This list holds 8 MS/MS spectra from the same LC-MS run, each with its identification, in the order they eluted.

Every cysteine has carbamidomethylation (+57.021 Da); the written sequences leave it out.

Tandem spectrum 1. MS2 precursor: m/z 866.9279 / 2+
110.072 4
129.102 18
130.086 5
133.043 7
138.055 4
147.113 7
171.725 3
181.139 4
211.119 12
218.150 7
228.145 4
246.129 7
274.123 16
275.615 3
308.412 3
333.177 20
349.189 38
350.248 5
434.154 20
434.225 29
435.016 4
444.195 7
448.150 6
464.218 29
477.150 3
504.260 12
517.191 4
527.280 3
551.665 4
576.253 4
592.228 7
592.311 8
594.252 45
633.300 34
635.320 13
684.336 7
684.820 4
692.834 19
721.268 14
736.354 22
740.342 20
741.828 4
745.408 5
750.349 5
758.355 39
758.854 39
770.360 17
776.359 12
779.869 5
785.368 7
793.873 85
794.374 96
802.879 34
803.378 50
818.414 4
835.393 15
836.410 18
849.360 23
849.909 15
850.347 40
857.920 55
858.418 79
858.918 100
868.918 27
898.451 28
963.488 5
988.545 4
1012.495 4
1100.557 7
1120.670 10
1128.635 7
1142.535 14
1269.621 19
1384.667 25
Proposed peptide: ARFEEHKNEKDMAK (confidence 0.99)
Error: +2.9 ppm | Share of listed intensity explained: 60% | Protein match: NADH dehydrogenase [ubiquinone] 1 beta subcomplex subunit 9 (NDUFB9, Q9Y6M9)
Ions assigned: 147.113 (y1) | 218.150 (y2) | 349.189 (y3) | 464.218 (y4) | 592.311 (y5) | 835.393 (y7) | 963.488 (y8) | 1100.557 (y9) | 228.145 (b2) | 504.260 (b4) | 633.300 (b5) | 770.360 (b6) | 898.451 (b7) | 1012.495 (b8) | 1269.621 (b10) | 635.320 (b10++) | 1384.667 (b11) | 692.834 (b11++) | 758.355 (b12++) | 793.873 (b13++) | 129.102 (y1-H2O) | 130.086 (y1-NH3) | 211.119 (b2-NH3) | 785.368 (b13-NH3++) | 857.920 (prec-H2O++) | 858.418 (prec-NH3++) | 110.072 (immonium H) | 758.854 (b12++ iso1) | 794.374 (b13++ iso1) | 858.918 (prec-NH3++ iso1)

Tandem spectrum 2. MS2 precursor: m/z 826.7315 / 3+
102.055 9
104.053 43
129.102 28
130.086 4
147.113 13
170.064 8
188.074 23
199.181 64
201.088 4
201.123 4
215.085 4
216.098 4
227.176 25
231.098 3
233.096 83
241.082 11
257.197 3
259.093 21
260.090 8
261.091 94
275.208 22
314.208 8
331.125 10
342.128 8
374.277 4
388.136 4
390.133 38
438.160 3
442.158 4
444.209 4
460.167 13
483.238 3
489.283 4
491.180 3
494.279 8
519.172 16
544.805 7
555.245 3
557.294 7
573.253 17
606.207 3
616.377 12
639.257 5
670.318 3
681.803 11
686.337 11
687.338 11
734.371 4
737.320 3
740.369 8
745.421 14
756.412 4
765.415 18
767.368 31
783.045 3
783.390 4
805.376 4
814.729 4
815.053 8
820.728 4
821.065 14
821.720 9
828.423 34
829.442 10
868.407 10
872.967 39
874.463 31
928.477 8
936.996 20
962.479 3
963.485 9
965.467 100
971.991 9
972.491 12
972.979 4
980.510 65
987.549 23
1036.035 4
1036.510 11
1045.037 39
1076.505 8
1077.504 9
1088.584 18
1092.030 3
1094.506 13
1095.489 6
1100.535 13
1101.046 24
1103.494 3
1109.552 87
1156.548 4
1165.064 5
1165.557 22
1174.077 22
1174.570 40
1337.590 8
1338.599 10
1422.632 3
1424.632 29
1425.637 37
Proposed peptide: MEEESQSQGRDLTLEENQVKK (confidence 0.99)
Error: +0.9 ppm | Share of listed intensity explained: 61% | Protein match: Structural maintenance of chromosomes protein 1A (SMC1A, Q14683)
Ions assigned: 147.113 (y1) | 275.208 (y2) | 374.277 (y3) | 616.377 (y5) | 745.421 (y6) | 874.463 (y7) | 987.549 (y8) | 494.279 (y8++) | 1088.584 (y9) | 544.805 (y9++) | 765.415 (y13++) | 829.442 (y14++) | 872.967 (y15++) | 936.996 (y16++) | 980.510 (y17++) | 1045.037 (y18++) | 1109.552 (y19++) | 1174.077 (y20++) | 261.091 (b2) | 390.133 (b3) | 519.172 (b4) | 606.207 (b5) | 639.257 (b11++) | 129.102 (y1-H2O) | 130.086 (y1-NH3) | 257.197 (y2-H2O) | 756.412 (y13-H2O++) | 928.477 (y16-NH3++) | 971.991 (y17-NH3++) | 1036.035 (y18-H2O++) | 1036.510 (y18-NH3++) | 1100.535 (y19-H2O++) | 1101.046 (y19-NH3++) | 1165.064 (y20-H2O++) | 1165.557 (y20-NH3++) | 737.320 (b13-H2O++) | 233.096 (a2) | 491.180 (a4) | 820.728 (prec-H2O+++) | 821.065 (prec-NH3+++) | 216.098 (int. SQ) | 231.098 (int. EE-CO) | 241.082 (int. EE-H2O) | 259.093 (int. EE) | 388.136 (int. EEE) | 102.055 (immonium E) | 104.053 (immonium M) | 972.491 (y17-NH3++ iso1) | 1174.570 (y20++ iso1)

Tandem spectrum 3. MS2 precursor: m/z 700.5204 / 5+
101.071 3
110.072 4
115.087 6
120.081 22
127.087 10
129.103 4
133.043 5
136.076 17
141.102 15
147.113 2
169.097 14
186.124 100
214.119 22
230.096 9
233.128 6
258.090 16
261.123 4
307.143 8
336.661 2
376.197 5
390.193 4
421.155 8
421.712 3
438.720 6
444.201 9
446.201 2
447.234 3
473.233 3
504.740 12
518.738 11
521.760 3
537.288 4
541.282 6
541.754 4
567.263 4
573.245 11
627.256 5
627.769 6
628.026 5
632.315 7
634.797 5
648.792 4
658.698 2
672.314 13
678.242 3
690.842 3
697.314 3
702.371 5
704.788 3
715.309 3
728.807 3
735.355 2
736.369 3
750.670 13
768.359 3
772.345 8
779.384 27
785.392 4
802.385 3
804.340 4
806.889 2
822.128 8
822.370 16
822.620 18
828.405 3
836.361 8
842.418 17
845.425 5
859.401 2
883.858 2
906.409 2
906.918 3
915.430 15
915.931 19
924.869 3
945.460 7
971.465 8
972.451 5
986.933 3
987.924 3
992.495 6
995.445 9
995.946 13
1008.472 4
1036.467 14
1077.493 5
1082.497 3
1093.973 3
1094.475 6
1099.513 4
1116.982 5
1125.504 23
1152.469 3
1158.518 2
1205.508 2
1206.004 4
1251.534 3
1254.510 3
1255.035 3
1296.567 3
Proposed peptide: NVPNRYTFPCPYCPEKNFDQEGLVEHCK (confidence 0.99)
Error: +1.9 ppm | Share of listed intensity explained: 62% | Protein match: E3 ubiquitin-protein ligase RNF114 (RNF114, Q9Y508)
Ions assigned: 147.113 (y1) | 307.143 (y2) | 444.201 (y3) | 573.245 (y4) | 672.314 (y5) | 336.661 (y5++) | 785.392 (y6) | 842.418 (y7) | 421.712 (y7++) | 971.465 (y8) | 1099.513 (y9) | 802.385 (y13++) | 915.430 (y15++) | 995.445 (y16++) | 1125.504 (y18++) | 750.670 (y18+++) | 1205.508 (y19++) | 836.361 (y20+++) | 214.119 (b2) | 845.425 (b7) | 992.495 (b8) | 129.103 (y1-H2O) | 1082.497 (y9-NH3) | 541.754 (y9-NH3++) | 906.918 (y15-NH3++) | 986.933 (y16-NH3++) | 1116.982 (y18-NH3++) | 828.405 (b7-NH3) | 186.124 (a2) | 230.096 (int. PC-CO) | 233.128 (int. PY-CO) | 258.090 (int. PC) | 261.123 (int. PY) | 421.155 (int. CPY) | 632.315 (int. PNRYT) | 678.242 (int. PCPYC) | 779.384 (int. PNRYTF) | 101.071 (immonium Q) | 110.072 (immonium H) | 120.081 (immonium F) | 133.043 (immonium C(cam)) | 136.076 (immonium Y) | 915.931 (y15++ iso1) | 995.946 (y16++ iso1) | 1206.004 (y19++ iso1)

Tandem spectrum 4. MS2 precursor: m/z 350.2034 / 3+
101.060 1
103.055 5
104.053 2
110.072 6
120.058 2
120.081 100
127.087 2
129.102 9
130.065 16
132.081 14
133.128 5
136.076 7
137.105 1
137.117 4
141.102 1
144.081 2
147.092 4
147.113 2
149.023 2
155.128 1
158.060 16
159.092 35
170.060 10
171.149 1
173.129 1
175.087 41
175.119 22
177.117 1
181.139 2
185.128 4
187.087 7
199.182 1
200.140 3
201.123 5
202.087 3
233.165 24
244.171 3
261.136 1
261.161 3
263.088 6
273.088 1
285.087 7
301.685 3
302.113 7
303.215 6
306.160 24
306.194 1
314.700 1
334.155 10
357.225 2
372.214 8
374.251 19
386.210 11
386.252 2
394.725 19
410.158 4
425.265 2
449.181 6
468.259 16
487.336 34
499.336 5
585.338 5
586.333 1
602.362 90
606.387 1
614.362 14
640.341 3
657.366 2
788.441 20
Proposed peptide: LFWDIAKR (confidence 0.99)
Error: +1.7 ppm | Share of listed intensity explained: 66% | Protein match: Probable ATP-dependent RNA helicase DDX59 (DDX59, Q5T1V6)
Ions assigned: 175.119 (y1) | 303.215 (y2) | 374.251 (y3) | 487.336 (y4) | 244.171 (y4++) | 602.362 (y5) | 301.685 (y5++) | 788.441 (y6) | 394.725 (y6++) | 468.259 (y7++) | 261.161 (b2) | 357.225 (y3-NH3) | 585.338 (y5-NH3) | 386.210 (y6-NH3++) | 233.165 (a2) | 185.128 (int. IA) | 200.140 (int. AK) | 302.113 (int. WD) | 306.160 (int. FW-CO) | 334.155 (int. FW) | 449.181 (int. FWD) | 120.081 (immonium F) | 159.092 (immonium W)

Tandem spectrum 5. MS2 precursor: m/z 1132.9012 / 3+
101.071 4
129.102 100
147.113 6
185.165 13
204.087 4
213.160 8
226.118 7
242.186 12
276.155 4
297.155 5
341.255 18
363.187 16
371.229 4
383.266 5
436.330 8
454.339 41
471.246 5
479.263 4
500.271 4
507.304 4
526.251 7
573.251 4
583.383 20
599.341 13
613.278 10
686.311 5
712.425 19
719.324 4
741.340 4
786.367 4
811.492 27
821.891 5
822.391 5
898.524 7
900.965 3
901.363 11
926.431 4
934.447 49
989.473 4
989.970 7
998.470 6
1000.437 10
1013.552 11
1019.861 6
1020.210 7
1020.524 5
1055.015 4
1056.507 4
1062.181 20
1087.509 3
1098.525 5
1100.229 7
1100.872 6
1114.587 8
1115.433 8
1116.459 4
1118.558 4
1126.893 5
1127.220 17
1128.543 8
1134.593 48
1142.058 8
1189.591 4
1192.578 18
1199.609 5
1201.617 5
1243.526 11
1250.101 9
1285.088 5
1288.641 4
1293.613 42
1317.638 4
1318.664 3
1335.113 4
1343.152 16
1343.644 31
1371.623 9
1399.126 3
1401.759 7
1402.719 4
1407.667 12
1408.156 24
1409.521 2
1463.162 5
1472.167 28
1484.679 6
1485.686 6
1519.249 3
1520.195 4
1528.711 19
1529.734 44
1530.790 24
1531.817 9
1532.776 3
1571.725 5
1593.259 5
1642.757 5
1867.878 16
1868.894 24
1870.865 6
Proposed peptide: VLKIEEVSDTSSLQPQASLKQDVCQSYSEK (confidence 0.99)
Error: +1.5 ppm | Share of listed intensity explained: 73% | Protein match: RNA polymerase II-associated protein 3 (RPAP3, Q9H6T3)
Ions assigned: 147.113 (y1) | 276.155 (y2) | 363.187 (y3) | 526.251 (y4) | 613.278 (y5) | 741.340 (y6) | 901.363 (y7) | 1000.437 (y8) | 1243.526 (y10) | 1371.623 (y11) | 686.311 (y11++) | 1484.679 (y12) | 1571.725 (y13) | 786.367 (y13++) | 1642.757 (y14) | 821.891 (y14++) | 1867.878 (y16) | 934.447 (y16++) | 998.470 (y17++) | 1055.015 (y18++) | 1098.525 (y19++) | 1142.058 (y20++) | 1192.578 (y21++) | 1250.101 (y22++) | 1293.613 (y23++) | 1343.152 (y24++) | 1407.667 (y25++) | 1472.167 (y26++) | 1528.711 (y27++) | 1062.181 (y28+++) | 213.160 (b2) | 341.255 (b3) | 454.339 (b4) | 583.383 (b5) | 712.425 (b6) | 811.492 (b7) | 898.524 (b8) | 1013.552 (b9) | 1114.587 (b10) | 1201.617 (b11) | 1288.641 (b12) | 1401.759 (b13) | 129.102 (y1-H2O) | 989.473 (y17-H2O++) | 989.970 (y17-NH3++) | 1285.088 (y23-NH3++) | 1399.126 (y25-NH3++) | 1463.162 (y26-H2O++) | 1520.195 (y27-NH3++) | 436.330 (b4-H2O) | 185.165 (a2) | 1126.893 (prec-H2O+++) | 1127.220 (prec-NH3+++) | 226.118 (int. QP) | 242.186 (int. LK) | 297.155 (int. PQA) | 371.229 (int. KIE) | 471.246 (int. IEEV) | 500.271 (int. KIEE) | 101.071 (immonium Q) | 822.391 (y14++ iso1) | 1343.644 (y24++ iso1) | 1485.686 (y12 iso1) | 1868.894 (y16 iso1)

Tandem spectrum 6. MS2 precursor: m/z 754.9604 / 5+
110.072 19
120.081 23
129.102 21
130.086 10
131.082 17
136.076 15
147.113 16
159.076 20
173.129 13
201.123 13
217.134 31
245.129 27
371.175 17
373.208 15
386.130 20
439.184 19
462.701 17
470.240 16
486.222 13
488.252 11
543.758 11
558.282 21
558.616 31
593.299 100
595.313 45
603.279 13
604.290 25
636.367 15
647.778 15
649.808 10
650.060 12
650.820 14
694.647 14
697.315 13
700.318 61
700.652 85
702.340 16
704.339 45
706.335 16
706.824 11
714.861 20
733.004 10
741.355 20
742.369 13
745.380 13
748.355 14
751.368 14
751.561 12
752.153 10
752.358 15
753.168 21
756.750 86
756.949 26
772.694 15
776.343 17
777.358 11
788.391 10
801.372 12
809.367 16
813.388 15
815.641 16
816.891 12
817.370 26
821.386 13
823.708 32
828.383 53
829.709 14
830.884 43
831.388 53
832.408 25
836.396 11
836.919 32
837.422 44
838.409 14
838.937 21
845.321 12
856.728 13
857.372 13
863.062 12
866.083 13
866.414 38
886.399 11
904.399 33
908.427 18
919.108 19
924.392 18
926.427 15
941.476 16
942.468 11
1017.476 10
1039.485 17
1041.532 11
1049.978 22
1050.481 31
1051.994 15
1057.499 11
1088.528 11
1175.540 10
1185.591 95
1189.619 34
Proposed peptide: ASSDKNVDSLSAPHNHPPEDPFGSVPFISHSGSPEK (confidence 0.99)
Error: +1.3 ppm | Share of listed intensity explained: 60% | Protein match: BMP-2-inducible protein kinase (BMP2K, Q9NSY1)
Ions assigned: 147.113 (y1) | 373.208 (y3) | 604.290 (y6) | 741.355 (y7) | 371.175 (y7++) | 828.383 (y8) | 941.476 (y9) | 1088.528 (y10) | 1185.591 (y11) | 593.299 (y11++) | 714.861 (y14++) | 788.391 (y15++) | 836.919 (y16++) | 558.282 (y16+++) | 704.339 (y20+++) | 866.083 (y24+++) | 159.076 (b2) | 603.279 (b6) | 702.340 (b7) | 817.370 (b8) | 904.399 (b9) | 1017.476 (b10) | 1175.540 (b12) | 830.884 (b16++) | 1049.978 (b20++) | 700.318 (b20+++) | 829.709 (b24+++) | 129.102 (y1-H2O) | 130.086 (y1-NH3) | 706.335 (y14-NH3++) | 886.399 (b9-H2O) | 543.758 (b11-H2O++) | 131.082 (a2) | 751.561 (prec-NH3^5) | 173.129 (int. SL-CO) | 201.123 (int. SL) | 217.134 (int. PF-CO) | 245.129 (int. PF) | 439.184 (int. PPED) | 486.222 (int. PHNH) | 488.252 (int. PFGSV) | 110.072 (immonium H) | 120.081 (immonium F) | 558.616 (y16+++ iso1) | 700.652 (b20+++ iso1) | 831.388 (b16++ iso1) | 837.422 (y16++ iso1) | 866.414 (y24+++ iso1) | 1050.481 (b20++ iso1)

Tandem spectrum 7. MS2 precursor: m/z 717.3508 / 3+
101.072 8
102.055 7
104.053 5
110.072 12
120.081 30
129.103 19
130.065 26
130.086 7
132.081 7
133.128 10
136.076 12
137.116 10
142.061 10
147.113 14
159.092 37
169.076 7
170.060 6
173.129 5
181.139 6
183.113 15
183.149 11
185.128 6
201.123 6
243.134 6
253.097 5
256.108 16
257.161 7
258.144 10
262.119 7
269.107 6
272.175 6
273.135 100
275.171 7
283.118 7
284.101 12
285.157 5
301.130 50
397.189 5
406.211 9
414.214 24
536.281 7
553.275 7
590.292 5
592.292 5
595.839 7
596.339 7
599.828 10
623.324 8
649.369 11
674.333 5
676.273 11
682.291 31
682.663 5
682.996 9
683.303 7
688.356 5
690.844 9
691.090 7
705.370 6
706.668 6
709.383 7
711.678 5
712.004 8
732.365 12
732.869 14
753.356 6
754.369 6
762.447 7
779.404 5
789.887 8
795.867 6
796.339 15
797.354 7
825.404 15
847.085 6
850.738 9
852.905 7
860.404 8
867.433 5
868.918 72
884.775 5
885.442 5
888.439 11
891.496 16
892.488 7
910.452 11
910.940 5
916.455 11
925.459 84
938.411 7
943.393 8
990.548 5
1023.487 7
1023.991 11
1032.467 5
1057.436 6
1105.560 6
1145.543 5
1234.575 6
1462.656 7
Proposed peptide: NWLSADTKEERDLWMQK (confidence 0.99)
Error: +2.0 ppm | Share of listed intensity explained: 52% | Protein match: Anillin (ANLN, Q9NQW6)
Ions assigned: 147.113 (y1) | 275.171 (y2) | 406.211 (y3) | 592.292 (y4) | 705.370 (y5) | 1105.560 (y8) | 553.275 (y8++) | 1234.575 (y9) | 732.365 (y11++) | 789.887 (y12++) | 825.404 (y13++) | 868.918 (y14++) | 925.459 (y15++) | 301.130 (b2) | 414.214 (b3) | 916.455 (b8) | 129.103 (y1-H2O) | 130.086 (y1-NH3) | 257.161 (y2-H2O) | 258.144 (y2-NH3) | 688.356 (y5-NH3) | 860.404 (y14-NH3++) | 283.118 (b2-H2O) | 284.101 (b2-NH3) | 397.189 (b3-NH3) | 273.135 (a2) | 711.678 (prec-NH3+++) | 173.129 (int. LS-CO) | 183.113 (int. LS-H2O) | 201.123 (int. LS) | 101.072 (immonium Q) | 102.055 (immonium E) | 104.053 (immonium M) | 159.092 (immonium W) | 732.869 (y11++ iso1)

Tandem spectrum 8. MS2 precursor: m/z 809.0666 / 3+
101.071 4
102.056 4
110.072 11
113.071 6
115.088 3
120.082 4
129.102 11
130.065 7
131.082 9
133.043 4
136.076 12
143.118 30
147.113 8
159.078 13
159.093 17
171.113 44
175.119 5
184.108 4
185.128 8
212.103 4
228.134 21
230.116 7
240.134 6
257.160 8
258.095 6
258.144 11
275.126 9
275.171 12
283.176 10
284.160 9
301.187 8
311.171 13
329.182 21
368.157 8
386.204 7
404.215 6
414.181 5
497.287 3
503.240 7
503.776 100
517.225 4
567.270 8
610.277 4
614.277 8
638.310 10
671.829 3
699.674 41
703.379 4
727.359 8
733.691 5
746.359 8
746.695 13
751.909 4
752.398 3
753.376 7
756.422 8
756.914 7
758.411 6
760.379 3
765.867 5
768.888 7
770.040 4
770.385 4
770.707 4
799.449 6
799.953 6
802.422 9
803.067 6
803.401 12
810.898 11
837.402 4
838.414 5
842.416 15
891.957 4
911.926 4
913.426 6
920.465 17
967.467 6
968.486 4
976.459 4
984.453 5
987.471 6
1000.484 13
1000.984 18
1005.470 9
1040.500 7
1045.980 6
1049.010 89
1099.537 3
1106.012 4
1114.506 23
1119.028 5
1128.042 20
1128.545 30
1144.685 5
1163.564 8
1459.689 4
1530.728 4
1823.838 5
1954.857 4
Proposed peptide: VAGTPCGVFGQRLDETVAYEQK (confidence 0.99)
Error: +1.5 ppm | Share of listed intensity explained: 52% | Protein match: Rho GTPase-activating protein 25 (ARHGAP25, P42331)
Ions assigned: 147.113 (y1) | 275.171 (y2) | 404.215 (y3) | 567.270 (y4) | 638.310 (y5) | 967.467 (y8) | 768.888 (y13++) | 842.416 (y14++) | 891.957 (y15++) | 920.465 (y16++) | 1000.484 (y17++) | 1049.010 (y18++) | 1099.537 (y19++) | 1128.042 (y20++) | 1163.564 (y21++) | 171.113 (b2) | 228.134 (b3) | 329.182 (b4) | 129.102 (y1-H2O) | 257.160 (y2-H2O) | 258.144 (y2-NH3) | 386.204 (y3-H2O) | 760.379 (y13-NH3++) | 1040.500 (y18-NH3++) | 1119.028 (y20-H2O++) | 311.171 (b4-H2O) | 143.118 (a2) | 301.187 (a4) | 803.067 (prec-H2O+++) | 803.401 (prec-NH3+++) | 131.082 (int. GT-CO) | 159.078 (int. GT) | 212.103 (int. AGT-H2O) | 230.116 (int. AGT) | 414.181 (int. PCGV) | 101.071 (immonium Q) | 102.056 (immonium E) | 120.082 (immonium F) | 133.043 (immonium C(cam)) | 136.076 (immonium Y) | 1000.984 (y17++ iso1) | 1128.545 (y20++ iso1)

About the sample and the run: The sample analysed here came from Homo sapiens. Conditions of this sample: extract: whole proteome; method: triplex SILAC (light/medium/heavy), basic reversed-phase fractionation, Q Exactive; silac mix: light DMSO, medium lenalidomide 1 uM, heavy lenalidomide 10 uM; fraction: 07. Proteins were proteolysed with trypsin. MS/MS fragmentation: HCD.